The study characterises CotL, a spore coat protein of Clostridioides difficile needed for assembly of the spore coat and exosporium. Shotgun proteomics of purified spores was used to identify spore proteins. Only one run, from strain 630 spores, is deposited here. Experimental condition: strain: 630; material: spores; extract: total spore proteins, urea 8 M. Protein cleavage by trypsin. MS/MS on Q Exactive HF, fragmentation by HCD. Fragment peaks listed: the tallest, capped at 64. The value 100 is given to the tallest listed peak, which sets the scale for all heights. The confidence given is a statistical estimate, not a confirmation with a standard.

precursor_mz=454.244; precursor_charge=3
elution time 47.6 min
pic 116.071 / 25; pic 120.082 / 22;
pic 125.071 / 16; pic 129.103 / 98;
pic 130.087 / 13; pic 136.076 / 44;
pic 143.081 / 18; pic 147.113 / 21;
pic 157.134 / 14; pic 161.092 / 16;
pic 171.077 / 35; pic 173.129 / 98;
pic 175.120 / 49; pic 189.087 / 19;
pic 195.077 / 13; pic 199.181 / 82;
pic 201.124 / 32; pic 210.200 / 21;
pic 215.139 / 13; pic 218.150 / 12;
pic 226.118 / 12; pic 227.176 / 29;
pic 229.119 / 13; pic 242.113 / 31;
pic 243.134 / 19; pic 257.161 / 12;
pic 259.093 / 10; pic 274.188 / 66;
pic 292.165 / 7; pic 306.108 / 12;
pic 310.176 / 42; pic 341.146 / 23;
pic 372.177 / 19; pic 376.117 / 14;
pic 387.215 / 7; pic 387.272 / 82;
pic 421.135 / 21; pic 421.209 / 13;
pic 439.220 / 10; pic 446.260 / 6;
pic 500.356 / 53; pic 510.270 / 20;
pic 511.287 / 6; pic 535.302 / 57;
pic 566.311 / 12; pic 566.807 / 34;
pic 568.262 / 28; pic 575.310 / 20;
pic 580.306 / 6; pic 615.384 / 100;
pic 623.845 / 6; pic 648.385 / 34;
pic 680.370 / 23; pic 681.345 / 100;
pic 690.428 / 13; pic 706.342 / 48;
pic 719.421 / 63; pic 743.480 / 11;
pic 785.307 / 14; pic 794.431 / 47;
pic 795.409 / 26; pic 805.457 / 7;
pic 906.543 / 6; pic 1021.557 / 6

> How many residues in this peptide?
Number of residues: 11.

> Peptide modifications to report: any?
No, there is none to report.

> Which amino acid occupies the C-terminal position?
The residue is arginine (R).

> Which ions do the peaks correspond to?
615.38 [y5], 387.27 [y3], 274.19 [y2], 500.36 [y4], 175.12 [y1], 136.08 [imm(Y)], 566.81 [y9-NH3^2], 341.15 [internal PQD], 195.08 [b2-NH3], 566.31 [y9-H2O^2], 257.16 [y2-NH3], 743.48 [y6], 511.29 [y8^2], 906.54 [y7], 623.85 [y10^2]

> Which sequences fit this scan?
1) NPQDYKDLIVR	firm

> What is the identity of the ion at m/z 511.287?
m/z 511.287 is y8^2: the last 8 residues (DYKDLIVR), charge 2+.

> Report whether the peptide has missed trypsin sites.
Yes, 1; the enzyme did not cut after K6.

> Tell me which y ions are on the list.
y1, y2, y3, y4, y5, y6, y7, y8 and y10.

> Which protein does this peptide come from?
Trans-4-hydroxy-L-proline dehydratase (pflD, A0A031WDE4), residues 752 to 762 (other genes whose proteins hold it: 2).